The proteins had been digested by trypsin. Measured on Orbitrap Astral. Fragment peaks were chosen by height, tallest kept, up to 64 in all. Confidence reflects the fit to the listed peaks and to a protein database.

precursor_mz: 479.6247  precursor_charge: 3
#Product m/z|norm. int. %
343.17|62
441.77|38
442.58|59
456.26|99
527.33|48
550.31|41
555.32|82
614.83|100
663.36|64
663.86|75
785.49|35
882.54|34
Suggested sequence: RADLVPNLVNVVK
Probability correct: 0.90
PTMs: none | Calculated mass: 1435.8511 Da | Error: +0.8 ppm | Bonds covered: 4 of 12 | Neutral mass: 1435.852 Da
Peak annotations:
ion	m/z
b3	343.17
y8^2	441.77
b4	456.26
a5	527.33
b5	555.32
y7	785.49
y8	882.54